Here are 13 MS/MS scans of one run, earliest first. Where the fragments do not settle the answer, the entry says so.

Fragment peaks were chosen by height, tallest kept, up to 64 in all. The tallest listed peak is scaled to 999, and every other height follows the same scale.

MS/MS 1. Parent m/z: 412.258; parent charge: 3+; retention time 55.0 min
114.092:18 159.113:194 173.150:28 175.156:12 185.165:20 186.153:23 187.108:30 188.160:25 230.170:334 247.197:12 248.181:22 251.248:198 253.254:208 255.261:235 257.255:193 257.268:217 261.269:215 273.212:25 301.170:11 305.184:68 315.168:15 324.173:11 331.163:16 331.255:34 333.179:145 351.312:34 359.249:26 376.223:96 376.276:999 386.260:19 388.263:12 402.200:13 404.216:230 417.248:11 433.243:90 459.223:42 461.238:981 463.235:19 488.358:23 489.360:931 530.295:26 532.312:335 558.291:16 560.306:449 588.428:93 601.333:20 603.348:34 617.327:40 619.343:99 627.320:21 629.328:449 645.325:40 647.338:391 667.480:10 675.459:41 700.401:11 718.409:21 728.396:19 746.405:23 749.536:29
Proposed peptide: [+229.1629]-CAGVSVLK[+229.1629]
Confidence: 0.90
Observed mass: 1233.752 Da
Fragment annotation:
114.092 18 ?
159.113 194 int VS-CO
173.150 28 ?
175.156 12 ?
185.165 20 ?
186.153 23 ?
187.108 30 int VS
188.160 25 ?
230.170 334 intact tag
247.197 12 ?
248.181 22 ?
251.248 198 ?
253.254 208 ?
255.261 235 ?
257.255 193 ?
257.268 217 ?
261.269 215 ?
273.212 25 ?
301.170 11 ?
305.184 68 a1
315.168 15 int AGVS
324.173 11 ?
331.163 16 ?
331.255 34 ?
333.179 145 b1
351.312 34 ?
359.249 26 y1-NH3
376.223 96 a2
376.276 999 y1
386.260 19 ?
388.263 12 ?
402.200 13 ?
404.216 230 b2
417.248 11 ?
433.243 90 a3
459.223 42 ?
461.238 981 b3
463.235 19 ?
488.358 23 ?
489.360 931 y2
530.295 26 ?
532.312 335 a4
558.291 16 ?
560.306 449 b4
588.428 93 y3
601.333 20 ?
603.348 34 ?
617.327 40 ?
619.343 99 a5
627.320 21 ?
629.328 449 b5-H2O
645.325 40 ?
647.338 391 b5
667.480 10 ?
675.459 41 y4
700.401 11 ?
718.409 21 a6
728.396 19 b6-H2O
746.405 23 b6
749.536 29 ?

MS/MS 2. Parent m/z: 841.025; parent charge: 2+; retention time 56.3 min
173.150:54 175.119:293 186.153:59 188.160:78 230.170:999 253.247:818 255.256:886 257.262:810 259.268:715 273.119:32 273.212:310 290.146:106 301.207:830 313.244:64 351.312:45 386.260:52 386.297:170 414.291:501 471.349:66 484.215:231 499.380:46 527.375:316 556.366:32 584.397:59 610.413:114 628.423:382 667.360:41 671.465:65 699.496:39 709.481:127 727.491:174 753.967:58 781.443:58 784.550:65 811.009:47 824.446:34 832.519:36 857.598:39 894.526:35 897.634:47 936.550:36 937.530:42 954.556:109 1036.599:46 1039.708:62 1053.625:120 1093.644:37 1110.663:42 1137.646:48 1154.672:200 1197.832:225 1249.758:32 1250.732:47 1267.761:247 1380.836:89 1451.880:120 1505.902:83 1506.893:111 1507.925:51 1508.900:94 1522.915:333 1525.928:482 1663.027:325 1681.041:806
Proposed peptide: [+229.1629]-AILTVLK[+229.1629]PD[-18.0106]DR
Confidence: 0.85
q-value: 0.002 | Observed mass: 1680.035 Da
Fragment annotation:
173.150 54 ?
175.119 293 y1
186.153 59 ?
188.160 78 ?
230.170 999 intact tag
253.247 818 ?
255.256 886 ?
257.262 810 ?
259.268 715 ?
273.119 32 y2-NH3
273.212 310 a1
290.146 106 y2
301.207 830 b1
313.244 64 ?
351.312 45 ?
386.260 52 ?
386.297 170 a2
414.291 501 b2
471.349 66 ?
484.215 231 y4
499.380 46 a3
527.375 316 b3
556.366 32 ?
584.397 59 ?
610.413 114 b4-H2O
628.423 382 b4
667.360 41 int K[+229.1629]PD[-18.0106]D
671.465 65 int TVLK[+229.1629]
699.496 39 a5
709.481 127 b5-H2O
727.491 174 b5
753.967 58 b10++
781.443 58 ?
784.550 65 ?
811.009 47 ?
824.446 34 y5-NH3
832.519 36 ?
857.598 39 ?
894.526 35 ?
897.634 47 ?
936.550 36 y6-H2O
937.530 42 y6-NH3
954.556 109 y6
1036.599 46 y7-NH3
1039.708 62 ?
1053.625 120 y7
1093.644 37 ?
1110.663 42 ?
1137.646 48 y8-NH3
1154.672 200 y8
1197.832 225 b7
1249.758 32 ?
1250.732 47 y9-NH3
1267.761 247 y9
1380.836 89 y10
1451.880 120 ?
1505.902 83 ?
1506.893 111 ?
1507.925 51 ?
1508.900 94 ?
1522.915 333 ?
1525.928 482 ?
1663.027 325 ?
1681.041 806 precursor

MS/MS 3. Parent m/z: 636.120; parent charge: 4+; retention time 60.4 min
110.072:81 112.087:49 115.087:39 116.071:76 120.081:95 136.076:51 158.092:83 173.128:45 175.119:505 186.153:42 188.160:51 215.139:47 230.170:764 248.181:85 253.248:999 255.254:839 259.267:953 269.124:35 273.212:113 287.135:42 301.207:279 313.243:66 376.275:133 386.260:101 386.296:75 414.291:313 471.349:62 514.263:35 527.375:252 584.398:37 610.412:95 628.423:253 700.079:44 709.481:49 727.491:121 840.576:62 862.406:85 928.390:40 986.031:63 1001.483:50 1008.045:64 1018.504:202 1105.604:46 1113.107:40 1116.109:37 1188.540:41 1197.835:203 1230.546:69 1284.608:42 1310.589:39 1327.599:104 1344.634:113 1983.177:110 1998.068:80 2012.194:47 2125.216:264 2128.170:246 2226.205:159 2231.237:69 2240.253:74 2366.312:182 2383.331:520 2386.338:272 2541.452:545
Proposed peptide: [+229.1629]-AILTVLK[+229.1629]PNDRD[-18.0106]SFNLER
Confidence: 0.50
Could also be: [+229.1629]-AILTVLK[+229.1629]PNDRDS[-18.0106]FNLER [0.35]
The peaks do not settle the modification site.
Observed mass: 2540.451 Da
Fragment annotation (top candidate):
110.072 81 ?
112.087 49 immonium R-NH3
115.087 39 ?
116.071 76 ?
120.081 95 immonium F
136.076 51 ?
158.092 83 y1-NH3
173.128 45 ?
175.119 505 y1
186.153 42 ?
188.160 51 ?
215.139 47 ?
230.170 764 intact tag
248.181 85 ?
253.248 999 ?
255.254 839 ?
259.267 953 ?
269.124 35 ?
273.212 113 a1
287.135 42 y2-NH3
301.207 279 b1
313.243 66 ?
376.275 133 ?
386.260 101 ?
386.296 75 a2
414.291 313 b2
471.349 62 ?
514.263 35 y4-NH3
527.375 252 b3
584.398 37 ?
610.412 95 b4-H2O
628.423 253 b4
700.079 44 ?
709.481 49 b5-H2O
727.491 121 b5
840.576 62 b6
862.406 85 y7
928.390 40 ?
986.031 63 ?
1001.483 50 y8-NH3
1008.045 64 y15++
1018.504 202 y8
1105.604 46 ?
1113.107 40 ?
1116.109 37 ?
1188.540 41 ?
1197.835 203 b7
1230.546 69 y10-NH3
1284.608 42 ?
1310.589 39 ?
1327.599 104 y11-NH3
1344.634 113 y11
1983.177 110 ?
1998.068 80 y15-NH3
2012.194 47 ?
2125.216 264 b15
2128.170 246 y16
2226.205 159 ?
2231.237 69 ?
2240.253 74 ?
2366.312 182 ?
2383.331 520 ?
2386.338 272 ?
2541.452 545 precursor

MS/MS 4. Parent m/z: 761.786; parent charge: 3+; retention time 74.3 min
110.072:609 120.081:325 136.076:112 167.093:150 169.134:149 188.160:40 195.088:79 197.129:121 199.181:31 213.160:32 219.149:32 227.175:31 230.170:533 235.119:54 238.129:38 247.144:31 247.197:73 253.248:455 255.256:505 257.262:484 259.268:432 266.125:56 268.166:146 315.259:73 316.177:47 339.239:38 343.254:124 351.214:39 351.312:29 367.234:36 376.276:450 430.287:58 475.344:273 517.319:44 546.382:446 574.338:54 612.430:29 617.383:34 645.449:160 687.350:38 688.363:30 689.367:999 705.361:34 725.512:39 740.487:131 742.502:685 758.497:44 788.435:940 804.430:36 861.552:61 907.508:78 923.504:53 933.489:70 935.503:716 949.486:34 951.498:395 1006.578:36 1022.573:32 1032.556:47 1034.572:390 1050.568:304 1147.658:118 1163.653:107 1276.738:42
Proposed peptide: [+229.1629]-LSSGDVFVILAGHPVSVK[+229.1629]
Confidence: 0.75
Observed mass: 2282.336 Da
Fragment annotation:
110.072 609 immonium H
120.081 325 immonium F
136.076 112 ?
167.093 150 int GH-CO
169.134 149 int PV-CO
188.160 40 ?
195.088 79 int GH
197.129 121 int PV
199.181 31 int IL-CO
213.160 32 int VI
219.149 32 int VF-CO
227.175 31 int IL
230.170 533 intact tag
235.119 54 int HP
238.129 38 ?
247.144 31 int VF
247.197 73 ?
253.248 455 ?
255.256 505 ?
257.262 484 ?
259.268 432 ?
266.125 56 int AGH
268.166 146 ?
315.259 73 a1
316.177 47 ?
339.239 38 ?
343.254 124 b1
351.214 39 ?
351.312 29 ?
367.234 36 ?
376.276 450 y1
430.287 58 b2
475.344 273 y2
517.319 44 b3
546.382 446 ?
574.338 54 b4
612.430 29 ?
617.383 34 ?
645.449 160 ?
687.350 38 ?
688.363 30 ?
689.367 999 b5
705.361 34 ?
725.512 39 ?
740.487 131 y5-H2O
742.502 685 ?
758.497 44 y5
788.435 940 b6
804.430 36 ?
861.552 61 ?
907.508 78 a7
923.504 53 ?
933.489 70 ?
935.503 716 b7
949.486 34 ?
951.498 395 ?
1006.578 36 a8
1022.573 32 ?
1032.556 47 ?
1034.572 390 b8
1050.568 304 ?
1147.658 118 b9
1163.653 107 ?
1276.738 42 ?

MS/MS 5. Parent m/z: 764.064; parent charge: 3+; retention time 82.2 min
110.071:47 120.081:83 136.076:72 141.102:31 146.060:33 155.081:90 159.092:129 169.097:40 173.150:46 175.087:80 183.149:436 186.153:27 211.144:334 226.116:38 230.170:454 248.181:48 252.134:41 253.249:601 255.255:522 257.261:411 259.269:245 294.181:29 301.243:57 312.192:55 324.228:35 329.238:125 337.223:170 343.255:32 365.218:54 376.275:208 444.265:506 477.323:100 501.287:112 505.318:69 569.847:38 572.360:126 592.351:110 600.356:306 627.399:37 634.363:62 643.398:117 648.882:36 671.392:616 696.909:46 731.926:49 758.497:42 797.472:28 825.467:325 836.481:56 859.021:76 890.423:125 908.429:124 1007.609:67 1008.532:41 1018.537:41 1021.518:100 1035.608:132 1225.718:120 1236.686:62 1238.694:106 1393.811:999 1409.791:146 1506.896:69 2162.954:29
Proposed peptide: [+229.1629]-SAM[+15.9949]QSTGILC[+45.9877]AVMLDTK[+229.1629] as its M+1 isotope
Confidence: 0.50
Observed mass: 2289.170 Da (M+1 peak)
Fragment annotation:
110.071 47 ?
120.081 83 ?
136.076 72 ?
141.102 31 ?
146.060 33 ?
155.081 90 ?
159.092 129 ?
169.097 40 ?
173.150 46 ?
175.087 80 ?
183.149 436 ?
186.153 27 ?
211.144 334 ?
226.116 38 ?
230.170 454 intact tag
248.181 48 ?
252.134 41 ?
253.249 601 ?
255.255 522 ?
257.261 411 ?
259.269 245 ?
294.181 29 ?
301.243 57 ?
312.192 55 ?
324.228 35 ?
329.238 125 ?
337.223 170 ?
343.255 32 ?
365.218 54 ?
376.275 208 y1
444.265 506 ?
477.323 100 y2
501.287 112 ?
505.318 69 ?
569.847 38 ?
572.360 126 ?
592.351 110 y3
600.356 306 ?
627.399 37 ?
634.363 62 ?
643.398 117 ?
648.882 36 ?
671.392 616 ?
696.909 46 ?
731.926 49 ?
758.497 42 ?
797.472 28 ?
825.467 325 ?
836.481 56 y5
859.021 76 ?
890.423 125 b7-H2O
908.429 124 b7
1007.609 67 ?
1008.532 41 ?
1018.537 41 ?
1021.518 100 b8
1035.608 132 ?
1225.718 120 ?
1236.686 62 ?
1238.694 106 ?
1393.811 999 ?
1409.791 146 ?
1506.896 69 ?
2162.954 29 ?

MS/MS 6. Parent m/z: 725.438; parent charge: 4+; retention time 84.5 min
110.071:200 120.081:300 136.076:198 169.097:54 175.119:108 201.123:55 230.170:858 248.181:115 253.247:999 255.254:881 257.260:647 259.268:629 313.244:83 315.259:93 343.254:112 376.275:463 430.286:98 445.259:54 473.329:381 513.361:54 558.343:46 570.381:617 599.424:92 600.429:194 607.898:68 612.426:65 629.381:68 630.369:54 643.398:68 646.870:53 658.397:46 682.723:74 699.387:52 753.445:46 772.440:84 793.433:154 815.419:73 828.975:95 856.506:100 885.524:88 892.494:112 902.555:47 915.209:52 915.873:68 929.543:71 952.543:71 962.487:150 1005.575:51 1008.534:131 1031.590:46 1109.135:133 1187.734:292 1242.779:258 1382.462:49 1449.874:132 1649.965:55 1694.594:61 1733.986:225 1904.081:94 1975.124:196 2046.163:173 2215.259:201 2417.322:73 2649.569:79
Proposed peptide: [+229.1629]-LSVNELK[+229.1629]PAVSDIGAALGLPPK[+229.1629] with a sodium ion in place of a proton (+21.982 Da); the site is not settled
Confidence: 0.90
Protein's organism: Pisum sativum | Observed mass: 2897.723 Da
Fragment annotation:
110.071 200 ?
120.081 300 ?
136.076 198 ?
169.097 54 ?
175.119 108 ?
201.123 55 ?
230.170 858 intact tag
248.181 115 ?
253.247 999 ?
255.254 881 ?
257.260 647 ?
259.268 629 ?
313.244 83 ?
315.259 93 a1
343.254 112 b1
376.275 463 y1
430.286 98 b2
445.259 54 ?
473.329 381 y2
513.361 54 ?
558.343 46 ?
570.381 617 y3
599.424 92 ?
600.429 194 ?
607.898 68 ?
612.426 65 ?
629.381 68 ?
630.369 54 ?
643.398 68 b4
646.870 53 ?
658.397 46 ?
682.723 74 ?
699.387 52 ?
753.445 46 ?
772.440 84 b5
793.433 154 ?
815.419 73 ?
828.975 95 y15++
856.506 100 ?
885.524 88 b6
892.494 112 ?
902.555 47 ?
915.209 52 ?
915.873 68 ?
929.543 71 ?
952.543 71 b14++
962.487 150 ?
1005.575 51 ?
1008.534 131 ?
1031.590 46 ?
1109.135 133 ?
1187.734 292 ?
1242.779 258 b7
1382.462 49 ?
1449.874 132 precursor++
1649.965 55 ?
1694.594 61 ?
1733.986 225 b12
1904.081 94 b14
1975.124 196 b15
2046.163 173 b16
2215.259 201 ?
2417.322 73 ?
2649.569 79 ?

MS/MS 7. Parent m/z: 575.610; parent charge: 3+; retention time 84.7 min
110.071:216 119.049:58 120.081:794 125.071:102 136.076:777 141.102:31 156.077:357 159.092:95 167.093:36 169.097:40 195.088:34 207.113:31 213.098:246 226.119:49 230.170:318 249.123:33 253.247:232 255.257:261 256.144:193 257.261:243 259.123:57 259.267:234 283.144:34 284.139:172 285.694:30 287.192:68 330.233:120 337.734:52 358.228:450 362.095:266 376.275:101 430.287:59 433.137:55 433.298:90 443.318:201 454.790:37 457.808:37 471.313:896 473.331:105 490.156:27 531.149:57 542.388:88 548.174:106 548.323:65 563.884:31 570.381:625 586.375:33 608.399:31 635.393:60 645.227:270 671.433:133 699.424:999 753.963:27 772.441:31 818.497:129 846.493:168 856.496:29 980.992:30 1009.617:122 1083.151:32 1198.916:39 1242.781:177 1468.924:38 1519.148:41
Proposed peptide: [+229.1629]-GALVEFYAPWC[+45.9877]GH
Confidence: 0.90
Protein's organism: Pisum sativum | Observed mass: 1723.808 Da
Fragment annotation:
110.071 216 immonium H
119.049 58 ?
120.081 794 immonium F
125.071 102 ?
136.076 777 immonium Y
141.102 31 int AP-CO
156.077 357 y1
159.092 95 immonium W
167.093 36 ?
169.097 40 int AP
195.088 34 y2-H2O
207.113 31 ?
213.098 246 y2
226.119 49 ?
230.170 318 intact tag
249.123 33 ?
253.247 232 ?
255.257 261 ?
256.144 193 int PW-CO
257.261 243 ?
259.123 57 ?
259.267 234 ?
283.144 34 ?
284.139 172 int PW
285.694 30 ?
287.192 68 b1
330.233 120 a2
337.734 52 ?
358.228 450 b2
362.095 266 y3
376.275 101 ?
430.287 59 ?
433.137 55 int PWC[+45.9877]
433.298 90 ?
443.318 201 a3
454.790 37 ?
457.808 37 ?
471.313 896 b3
473.331 105 ?
490.156 27 int PWC[+45.9877]G
531.149 57 ?
542.388 88 a4
548.174 106 y4
548.323 65 ?
563.884 31 ?
570.381 625 b4
586.375 33 ?
608.399 31 ?
635.393 60 ?
645.227 270 y5
671.433 133 a5
699.424 999 b5
753.963 27 ?
772.441 31 ?
818.497 129 a6
846.493 168 b6
856.496 29 ?
980.992 30 ?
1009.617 122 ?
1083.151 32 ?
1198.916 39 ?
1242.781 177 ?
1468.924 38 ?
1519.148 41 ?

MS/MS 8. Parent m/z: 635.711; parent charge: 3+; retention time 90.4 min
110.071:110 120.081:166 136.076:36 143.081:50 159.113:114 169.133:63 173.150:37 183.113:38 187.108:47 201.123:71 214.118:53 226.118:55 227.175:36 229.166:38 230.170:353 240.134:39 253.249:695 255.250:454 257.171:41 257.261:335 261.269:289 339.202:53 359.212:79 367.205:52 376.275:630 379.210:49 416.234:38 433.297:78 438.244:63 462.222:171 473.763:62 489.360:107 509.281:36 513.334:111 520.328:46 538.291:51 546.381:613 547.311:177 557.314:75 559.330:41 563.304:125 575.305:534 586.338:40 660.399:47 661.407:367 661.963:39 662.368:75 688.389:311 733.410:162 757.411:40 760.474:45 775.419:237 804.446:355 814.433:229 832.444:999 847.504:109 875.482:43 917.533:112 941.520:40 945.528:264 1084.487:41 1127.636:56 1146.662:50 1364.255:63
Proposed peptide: [+229.1629]-ECILSGLLSVDGLK[+229.1629]
Confidence: 0.90
Observed mass: 1904.111 Da
Fragment annotation:
110.071 110 ?
120.081 166 ?
136.076 36 ?
143.081 50 ?
159.113 114 int SV-CO
169.133 63 ?
173.150 37 ?
183.113 38 int LS-H2O
187.108 47 int SV
201.123 71 int LS
214.118 53 ?
226.118 55 ?
227.175 36 int IL
229.166 38 ?
230.170 353 intact tag
240.134 39 ?
253.249 695 ?
255.250 454 ?
257.171 41 ?
257.261 335 ?
261.269 289 ?
339.202 53 ?
359.212 79 b1
367.205 52 ?
376.275 630 y1
379.210 49 ?
416.234 38 ?
433.297 78 ?
438.244 63 ?
462.222 171 b2
473.763 62 ?
489.360 107 y2
509.281 36 ?
513.334 111 ?
520.328 46 ?
538.291 51 ?
546.381 613 y3
547.311 177 a3
557.314 75 ?
559.330 41 ?
563.304 125 ?
575.305 534 b3
586.338 40 ?
660.399 47 a4
661.407 367 y4
661.963 39 ?
662.368 75 ?
688.389 311 b4
733.410 162 ?
757.411 40 b5-H2O
760.474 45 y5
775.419 237 b5
804.446 355 a6
814.433 229 b6-H2O
832.444 999 b6
847.504 109 y6
875.482 43 ?
917.533 112 a7
941.520 40 ?
945.528 264 b7
1084.487 41 ?
1127.636 56 b9-H2O
1146.662 50 ?
1364.255 63 ?

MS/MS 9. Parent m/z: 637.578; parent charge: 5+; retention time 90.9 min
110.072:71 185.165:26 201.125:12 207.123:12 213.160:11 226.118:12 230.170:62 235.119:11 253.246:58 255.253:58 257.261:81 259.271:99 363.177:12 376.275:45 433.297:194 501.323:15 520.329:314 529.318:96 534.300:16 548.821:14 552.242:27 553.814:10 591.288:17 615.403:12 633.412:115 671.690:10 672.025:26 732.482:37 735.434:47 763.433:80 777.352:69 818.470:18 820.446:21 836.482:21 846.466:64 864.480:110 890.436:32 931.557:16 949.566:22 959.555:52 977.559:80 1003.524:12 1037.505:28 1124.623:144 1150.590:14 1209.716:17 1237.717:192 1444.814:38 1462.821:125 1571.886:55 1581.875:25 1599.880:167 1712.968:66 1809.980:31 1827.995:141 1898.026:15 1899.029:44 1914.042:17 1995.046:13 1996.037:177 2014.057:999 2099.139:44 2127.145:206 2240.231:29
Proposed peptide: [+229.1629]-AK[+100.0160]PHTIFLPQHIDADLILVVLSGK[+229.1629]
Confidence: 0.90
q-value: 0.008 | Observed mass: 3182.854 Da
Fragment annotation:
110.072 71 immonium H
185.165 26 int LV-CO
201.125 12 int LS
207.123 12 int PH-CO
213.160 11 int LV
226.118 12 int PQ
230.170 62 intact tag
235.119 11 int PH
253.246 58 ?
255.253 58 ?
257.261 81 ?
259.271 99 ?
363.177 12 int PQH
376.275 45 y1
433.297 194 y2
501.323 15 a2
520.329 314 y3
529.318 96 b2
534.300 16 ?
548.821 14 ?
552.242 27 ?
553.814 10 b7-H2O++
591.288 17 int PQHID
615.403 12 y4-H2O
633.412 115 y4
671.690 10 ?
672.025 26 b15+++
732.482 37 y5
735.434 47 a4
763.433 80 b4
777.352 69 ?
818.470 18 ?
820.446 21 ?
836.482 21 a5
846.466 64 b5-H2O
864.480 110 b5
890.436 32 ?
931.557 16 ?
949.566 22 a6
959.555 52 b6-H2O
977.559 80 b6
1003.524 12 ?
1037.505 28 ?
1124.623 144 b7
1150.590 14 ?
1209.716 17 a8
1237.717 192 b8
1444.814 38 b10-H2O
1462.821 125 b10
1571.886 55 a11
1581.875 25 b11-H2O
1599.880 167 b11
1712.968 66 b12
1809.980 31 b13-H2O
1827.995 141 b13
1898.026 15 ?
1899.029 44 b14
1914.042 17 ?
1995.046 13 ?
1996.037 177 b15-H2O
2014.057 999 b15
2099.139 44 a16
2127.145 206 b16
2240.231 29 b17

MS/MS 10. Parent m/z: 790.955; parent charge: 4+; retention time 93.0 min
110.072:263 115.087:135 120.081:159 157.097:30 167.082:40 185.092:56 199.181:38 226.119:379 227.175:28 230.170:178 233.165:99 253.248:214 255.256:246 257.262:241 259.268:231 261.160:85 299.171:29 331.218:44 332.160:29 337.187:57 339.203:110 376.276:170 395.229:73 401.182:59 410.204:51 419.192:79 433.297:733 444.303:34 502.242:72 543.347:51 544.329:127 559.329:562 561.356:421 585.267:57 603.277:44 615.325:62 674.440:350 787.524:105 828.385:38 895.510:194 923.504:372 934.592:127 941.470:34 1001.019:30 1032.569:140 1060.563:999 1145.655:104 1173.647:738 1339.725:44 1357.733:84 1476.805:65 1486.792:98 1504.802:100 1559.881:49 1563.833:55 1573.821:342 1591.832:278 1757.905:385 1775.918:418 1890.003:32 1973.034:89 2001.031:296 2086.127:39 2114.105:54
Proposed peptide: [+229.1629]-TIDPN[-17.0265]GLHLPSFSPSPQLIFIIQGK[+229.1629]
Confidence: 0.70
Observed mass: 3159.791 Da
Fragment annotation:
110.072 263 immonium H
115.087 135 ?
120.081 159 immonium F
157.097 30 int PS-CO
167.082 40 int PS-H2O
185.092 56 int PS
199.181 38 int LI-CO
226.119 379 int PQ
227.175 28 int LI
230.170 178 intact tag
233.165 99 int IF-CO
253.248 214 ?
255.256 246 ?
257.262 241 ?
259.268 231 ?
261.160 85 int IF
299.171 29 int IQG
331.218 44 b1
332.160 29 int PSF
337.187 57 ?
339.203 110 int PQL
376.276 170 y1
395.229 73 ?
401.182 59 ?
410.204 51 int PSPQ
419.192 79 int PSFS
433.297 733 y2
444.303 34 b2
502.242 72 int PN[-17.0265]GLH
543.347 51 y3-H2O
544.329 127 y3-NH3
559.329 562 b3
561.356 421 y3
585.267 57 ?
603.277 44 int PSFSPS
615.325 62 int PN[-17.0265]GLHL
674.440 350 y4
787.524 105 y5
828.385 38 ?
895.510 194 a7
923.504 372 b7
934.592 127 y6
941.470 34 ?
1001.019 30 b17++
1032.569 140 a8
1060.563 999 b8
1145.655 104 a9
1173.647 738 b9
1339.725 44 b11-H2O
1357.733 84 b11
1476.805 65 a12
1486.792 98 b12-H2O
1504.802 100 b12
1559.881 49 ?
1563.833 55 a13
1573.821 342 b13-H2O
1591.832 278 b13
1757.905 385 b15-H2O
1775.918 418 b15
1890.003 32 ?
1973.034 89 a17
2001.031 296 b17
2086.127 39 a18
2114.105 54 b18

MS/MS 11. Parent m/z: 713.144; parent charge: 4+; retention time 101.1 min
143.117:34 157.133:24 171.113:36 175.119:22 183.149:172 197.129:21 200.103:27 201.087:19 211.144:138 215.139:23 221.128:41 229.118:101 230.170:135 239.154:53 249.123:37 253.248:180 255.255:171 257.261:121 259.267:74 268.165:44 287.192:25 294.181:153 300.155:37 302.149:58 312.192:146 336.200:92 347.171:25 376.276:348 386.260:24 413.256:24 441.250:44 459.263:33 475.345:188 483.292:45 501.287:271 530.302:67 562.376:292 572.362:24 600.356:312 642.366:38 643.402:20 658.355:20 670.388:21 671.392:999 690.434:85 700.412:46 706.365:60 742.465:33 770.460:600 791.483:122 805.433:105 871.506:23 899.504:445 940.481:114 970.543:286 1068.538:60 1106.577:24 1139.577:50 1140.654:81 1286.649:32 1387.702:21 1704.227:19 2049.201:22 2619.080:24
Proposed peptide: [+229.1629]-LM[+15.9949]TDVPFGVLLSGGLDSSLVAAVANR as its M+2 isotope
Confidence: 0.85
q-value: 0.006 | Protein's organism: Pisum sativum | Observed mass: 2848.547 Da (M+2 peak)
Fragment annotation:
143.117 34 ?
157.133 24 ?
171.113 36 ?
175.119 22 y1
183.149 172 ?
197.129 21 ?
200.103 27 ?
201.087 19 ?
211.144 138 ?
215.139 23 ?
221.128 41 ?
229.118 101 ?
230.170 135 intact tag
239.154 53 ?
249.123 37 ?
253.248 180 ?
255.255 171 ?
257.261 121 ?
259.267 74 ?
268.165 44 ?
287.192 25 ?
294.181 153 ?
300.155 37 ?
302.149 58 ?
312.192 146 ?
336.200 92 ?
347.171 25 ?
376.276 348 ?
386.260 24 ?
413.256 24 ?
441.250 44 ?
459.263 33 y4
475.345 188 ?
483.292 45 ?
501.287 271 ?
530.302 67 y5
562.376 292 ?
572.362 24 ?
600.356 312 ?
642.366 38 b4-CH4SO
643.402 20 ?
658.355 20 ?
670.388 21 ?
671.392 999 ?
690.434 85 ?
700.412 46 y7
706.365 60 b4
742.465 33 ?
770.460 600 ?
791.483 122 ?
805.433 105 b5
871.506 23 ?
899.504 445 ?
940.481 114 ?
970.543 286 ?
1068.538 60 ?
1106.577 24 b8
1139.577 50 ?
1140.654 81 ?
1286.649 32 ?
1387.702 21 ?
1704.227 19 ?
2049.201 22 ?
2619.080 24 ?

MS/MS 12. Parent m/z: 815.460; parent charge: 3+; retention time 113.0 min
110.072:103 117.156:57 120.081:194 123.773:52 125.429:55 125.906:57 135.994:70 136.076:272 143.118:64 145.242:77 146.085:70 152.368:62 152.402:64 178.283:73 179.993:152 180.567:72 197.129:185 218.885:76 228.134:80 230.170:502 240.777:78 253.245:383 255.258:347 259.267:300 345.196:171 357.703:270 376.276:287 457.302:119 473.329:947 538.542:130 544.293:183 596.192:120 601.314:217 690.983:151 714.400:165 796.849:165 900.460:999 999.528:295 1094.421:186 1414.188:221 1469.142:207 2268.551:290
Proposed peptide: [+229.1629]-N[+0.9840]AQGLADVLTEMLSALNPK[+229.1629]
Confidence: 0.90
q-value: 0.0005 | Protein's organism: Pisum sativum | Observed mass: 2443.358 Da
Fragment annotation:
110.072 103 ?
117.156 57 ?
120.081 194 ?
123.773 52 ?
125.429 55 ?
125.906 57 ?
135.994 70 ?
136.076 272 ?
143.118 64 ?
145.242 77 ?
146.085 70 ?
152.368 62 ?
152.402 64 ?
178.283 73 ?
179.993 152 ?
180.567 72 ?
197.129 185 ?
218.885 76 ?
228.134 80 ?
230.170 502 intact tag
240.777 78 ?
253.245 383 ?
255.258 347 ?
259.267 300 ?
345.196 171 b1
357.703 270 ?
376.276 287 y1
457.302 119 ?
473.329 947 y2
538.542 130 ?
544.293 183 b3
596.192 120 ?
601.314 217 b4
690.983 151 ?
714.400 165 b5
796.849 165 ?
900.460 999 b7
999.528 295 b8
1094.421 186 ?
1414.188 221 ?
1469.142 207 ?
2268.551 290 ?

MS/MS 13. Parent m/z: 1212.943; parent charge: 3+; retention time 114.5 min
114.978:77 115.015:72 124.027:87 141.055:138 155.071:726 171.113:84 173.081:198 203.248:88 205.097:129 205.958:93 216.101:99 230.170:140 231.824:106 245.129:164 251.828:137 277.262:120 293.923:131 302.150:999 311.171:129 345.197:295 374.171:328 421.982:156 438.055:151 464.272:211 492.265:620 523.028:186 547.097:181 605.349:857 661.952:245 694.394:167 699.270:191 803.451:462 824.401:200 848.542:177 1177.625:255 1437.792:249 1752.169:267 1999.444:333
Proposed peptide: [+229.1629]-DFLPTPFELFPPSLGNALMQATENM[+15.9949]NLTPW
Confidence: 0.25
Could also be: [+229.1629]-DFLPTPFELFPPSLGNALM[+15.9949]QATENMNLTPW [0.20]; [+229.1629]-DFLPTP[+15.9949]FELFPPSLGNALMQATENMNLTPW [0.05]
The peaks do not settle the modification site.
Observed mass: 3635.807 Da
Fragment annotation (top candidate):
114.978 77 ?
115.015 72 ?
124.027 87 ?
141.055 138 ?
155.071 726 ?
171.113 84 ?
173.081 198 ?
203.248 88 ?
205.097 129 y1
205.958 93 ?
216.101 99 ?
230.170 140 intact tag
231.824 106 ?
245.129 164 ?
251.828 137 ?
277.262 120 ?
293.923 131 ?
302.150 999 y2
311.171 129 ?
345.197 295 b1
374.171 328 int PFE
421.982 156 ?
438.055 151 ?
464.272 211 a2
492.265 620 b2
523.028 186 ?
547.097 181 ?
605.349 857 b3
661.952 245 ?
694.394 167 ?
699.270 191 ?
803.451 462 b5
824.401 200 ?
848.542 177 ?
1177.625 255 ?
1437.792 249 ?
1752.169 267 ?
1999.444 333 ?

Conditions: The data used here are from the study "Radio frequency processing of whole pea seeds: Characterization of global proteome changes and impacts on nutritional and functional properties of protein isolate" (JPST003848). The sample analysed here came from Lathyrus oleraceus subsp. oleraceus. The sample: material: seed protein isolate. enzyme=trypsin. The spectra were recorded on Q Exactive.